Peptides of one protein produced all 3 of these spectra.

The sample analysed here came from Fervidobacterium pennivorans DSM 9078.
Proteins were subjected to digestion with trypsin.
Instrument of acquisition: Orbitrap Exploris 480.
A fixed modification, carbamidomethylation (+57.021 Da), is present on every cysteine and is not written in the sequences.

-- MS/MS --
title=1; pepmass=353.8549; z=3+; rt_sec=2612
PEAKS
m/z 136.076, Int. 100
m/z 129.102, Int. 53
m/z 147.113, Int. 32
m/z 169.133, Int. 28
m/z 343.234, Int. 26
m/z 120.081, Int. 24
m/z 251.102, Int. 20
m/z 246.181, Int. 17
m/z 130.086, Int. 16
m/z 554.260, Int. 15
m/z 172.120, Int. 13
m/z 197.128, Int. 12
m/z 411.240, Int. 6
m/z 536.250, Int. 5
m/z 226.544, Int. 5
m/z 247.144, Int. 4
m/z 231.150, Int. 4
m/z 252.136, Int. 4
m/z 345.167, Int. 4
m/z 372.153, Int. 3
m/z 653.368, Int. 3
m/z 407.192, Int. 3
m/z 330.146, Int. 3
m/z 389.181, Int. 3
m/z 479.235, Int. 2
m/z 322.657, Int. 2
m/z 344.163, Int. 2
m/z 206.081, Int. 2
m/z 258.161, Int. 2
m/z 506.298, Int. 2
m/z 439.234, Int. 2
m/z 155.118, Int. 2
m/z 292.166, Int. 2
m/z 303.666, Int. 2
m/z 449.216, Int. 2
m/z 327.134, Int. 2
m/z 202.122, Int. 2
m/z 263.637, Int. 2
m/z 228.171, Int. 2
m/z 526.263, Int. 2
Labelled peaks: 147.113: y_1, 246.181: y_2, 343.234: y_3, 172.120: y_3^2, 506.298: y_4, 653.368: y_5, 407.192: b_3, 554.260: b_4, 129.102: y_1-18, 130.086: y_1-17, 228.171: y_2-18, 389.181: b_3-18, 536.250: b_4-18, 251.102: a_2, 526.263: a_4, 169.133: PV-28 internal, 197.128: PV internal, 292.166: YK internal, 439.234: YKF internal, 120.081: imm. F, 136.076: imm. Y
Best candidate: DYKFYPVK, confident, 99%

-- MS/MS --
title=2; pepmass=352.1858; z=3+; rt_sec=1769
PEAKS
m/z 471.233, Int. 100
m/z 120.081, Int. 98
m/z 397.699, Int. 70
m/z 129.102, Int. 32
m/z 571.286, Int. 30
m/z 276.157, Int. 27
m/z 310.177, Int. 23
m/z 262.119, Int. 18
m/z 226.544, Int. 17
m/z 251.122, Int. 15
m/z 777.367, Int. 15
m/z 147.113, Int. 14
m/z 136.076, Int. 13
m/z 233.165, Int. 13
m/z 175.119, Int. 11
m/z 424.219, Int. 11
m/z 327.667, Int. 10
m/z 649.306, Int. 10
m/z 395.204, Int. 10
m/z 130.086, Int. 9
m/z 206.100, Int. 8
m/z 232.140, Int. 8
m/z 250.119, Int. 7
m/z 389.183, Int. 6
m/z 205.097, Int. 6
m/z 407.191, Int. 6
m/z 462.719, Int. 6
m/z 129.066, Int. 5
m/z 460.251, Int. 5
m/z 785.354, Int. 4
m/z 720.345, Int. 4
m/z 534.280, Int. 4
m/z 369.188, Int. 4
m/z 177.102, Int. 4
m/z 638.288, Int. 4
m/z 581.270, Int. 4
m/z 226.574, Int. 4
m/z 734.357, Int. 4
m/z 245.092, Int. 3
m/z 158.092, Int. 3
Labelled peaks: 175.119: y_1, 232.140: y_2, 395.204: y_3, 276.157: y_4^2, 369.188: y_6^2, 397.699: y_7^2, 471.233: y_8^2, 158.092: y_1-17, 534.280: y_4-17, 649.306: y_5-17, 720.345: y_6-17, 777.367: y_7-17, 389.183: y_7-17^2, 462.719: y_8-17^2, 233.165: a_2, 129.066: GA internal, 177.102: FG-28 internal, 205.097: FG internal, 120.081: imm. F, 136.076: imm. Y
Best candidate: IFGADRYGR, confident, 99%

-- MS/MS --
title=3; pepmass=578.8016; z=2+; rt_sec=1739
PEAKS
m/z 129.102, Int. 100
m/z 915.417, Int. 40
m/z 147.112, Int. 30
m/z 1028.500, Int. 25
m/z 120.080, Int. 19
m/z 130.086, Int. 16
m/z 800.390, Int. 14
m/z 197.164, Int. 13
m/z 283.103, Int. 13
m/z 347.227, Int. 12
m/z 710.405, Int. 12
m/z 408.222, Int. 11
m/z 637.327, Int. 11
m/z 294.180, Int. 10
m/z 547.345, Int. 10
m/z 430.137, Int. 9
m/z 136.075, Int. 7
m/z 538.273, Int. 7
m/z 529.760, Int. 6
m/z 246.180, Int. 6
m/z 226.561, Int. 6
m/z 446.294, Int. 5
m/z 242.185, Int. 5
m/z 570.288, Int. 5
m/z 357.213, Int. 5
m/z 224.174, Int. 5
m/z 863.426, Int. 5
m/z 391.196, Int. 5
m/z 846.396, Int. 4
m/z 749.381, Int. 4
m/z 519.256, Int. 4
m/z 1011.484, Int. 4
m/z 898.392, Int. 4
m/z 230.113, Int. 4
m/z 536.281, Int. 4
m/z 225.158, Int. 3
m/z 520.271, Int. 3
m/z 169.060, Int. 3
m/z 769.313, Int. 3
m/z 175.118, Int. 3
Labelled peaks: 147.112: y_1, 294.180: y_2, 408.222: y_3, 536.281: y_4, 637.327: y_5, 800.390: y_6, 915.417: y_7, 1028.500: y_8, 242.185: b_2, 357.213: b_3, 520.271: b_4, 749.381: b_6, 863.426: b_7, 129.102: y_1-18, 130.086: y_1-17, 391.196: y_3-17, 519.256: y_4-17, 898.392: y_7-17, 224.174: b_2-18, 225.158: b_2-17, 846.396: b_7-17, 570.288: precursor-17^2, 230.113: TQ internal, 120.080: imm. F, 136.075: imm. Y
Best candidate: KLDYTQNFK, confident, 99%

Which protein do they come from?
ABC-type dipeptide/oligopeptide/nickel transport system, permease component (Ferpe_1839, H9UEE7).

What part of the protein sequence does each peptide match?
KLDYTQNFK (116-124), DYKFYPVK (292-299), IFGADRYGR (344-352).

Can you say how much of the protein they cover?
Out of 571 residues, 26; that is 5%.